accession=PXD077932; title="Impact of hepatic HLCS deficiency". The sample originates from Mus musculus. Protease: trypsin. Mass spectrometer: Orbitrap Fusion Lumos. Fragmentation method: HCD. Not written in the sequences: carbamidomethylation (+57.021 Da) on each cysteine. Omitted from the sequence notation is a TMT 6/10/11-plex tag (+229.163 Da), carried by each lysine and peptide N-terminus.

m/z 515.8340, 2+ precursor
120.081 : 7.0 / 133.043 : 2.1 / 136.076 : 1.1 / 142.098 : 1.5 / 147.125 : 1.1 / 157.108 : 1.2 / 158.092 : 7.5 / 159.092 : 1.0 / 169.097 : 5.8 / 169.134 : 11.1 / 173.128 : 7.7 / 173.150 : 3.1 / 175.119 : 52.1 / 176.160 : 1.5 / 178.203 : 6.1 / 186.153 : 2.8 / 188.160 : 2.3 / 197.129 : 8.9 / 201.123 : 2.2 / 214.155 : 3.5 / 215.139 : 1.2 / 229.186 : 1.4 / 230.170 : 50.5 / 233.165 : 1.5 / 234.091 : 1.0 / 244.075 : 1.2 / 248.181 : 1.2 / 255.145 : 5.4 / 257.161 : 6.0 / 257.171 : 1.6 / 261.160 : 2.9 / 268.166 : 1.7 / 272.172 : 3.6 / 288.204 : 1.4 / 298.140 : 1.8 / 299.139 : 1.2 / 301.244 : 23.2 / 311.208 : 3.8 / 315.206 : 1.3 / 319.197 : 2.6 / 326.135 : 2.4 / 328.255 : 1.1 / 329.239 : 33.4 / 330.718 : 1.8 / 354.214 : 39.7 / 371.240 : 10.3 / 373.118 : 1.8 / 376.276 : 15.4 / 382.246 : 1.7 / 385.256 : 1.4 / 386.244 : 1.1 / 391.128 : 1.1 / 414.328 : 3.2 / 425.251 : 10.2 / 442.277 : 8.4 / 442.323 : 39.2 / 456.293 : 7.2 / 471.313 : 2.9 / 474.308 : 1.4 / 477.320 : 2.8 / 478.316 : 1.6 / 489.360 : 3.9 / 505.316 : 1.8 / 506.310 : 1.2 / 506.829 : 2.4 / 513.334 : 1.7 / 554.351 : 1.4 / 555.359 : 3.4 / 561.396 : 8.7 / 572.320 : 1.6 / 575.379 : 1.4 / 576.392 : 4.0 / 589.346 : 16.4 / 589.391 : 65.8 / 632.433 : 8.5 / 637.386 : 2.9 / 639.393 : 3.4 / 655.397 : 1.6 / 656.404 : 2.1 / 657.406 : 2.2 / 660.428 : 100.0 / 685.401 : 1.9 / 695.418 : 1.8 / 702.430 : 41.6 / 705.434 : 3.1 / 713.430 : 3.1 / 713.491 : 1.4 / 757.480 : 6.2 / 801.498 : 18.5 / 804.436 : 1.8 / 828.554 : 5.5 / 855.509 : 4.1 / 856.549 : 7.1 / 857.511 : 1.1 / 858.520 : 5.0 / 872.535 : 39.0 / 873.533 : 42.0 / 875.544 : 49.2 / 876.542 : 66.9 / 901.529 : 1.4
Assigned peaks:
mz,ion
175.12,y1 +R
371.24,y3 +PV
442.28,y4 +A
589.35,y5 +F
702.43,y6 +L
329.24,b1 +V
442.32,b2 +L
589.39,b3 +F
660.43,b4 +A
757.48,b5 +P
856.55,b6 +V
157.11,y1-H2O
158.09,y1-NH3
257.16,y2-NH3
354.21,y3-NH3
425.25,y4-NH3
572.32,y5-NH3
685.40,y6-NH3
301.24,a1
414.33,a2
561.40,a3
632.43,a4
828.55,a6
506.83,parent-H2O++
169.10,internal AP
169.13,internal PV-CO
197.13,internal PV
233.17,internal LF-CO
261.16,internal LF
268.17,internal APV
120.08,immonium F
230.17,whole tag
Rank 1: VLFAPVR 0.99
Calculated mass: 1029.6538 Da
Bonds covered: 6 of 6
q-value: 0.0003
From protein: Major vault protein (Mvp, Q9EQK5)
Protein positions: 43-49
Species: Mus musculus
Precursor neutral mass: 1029.653 Da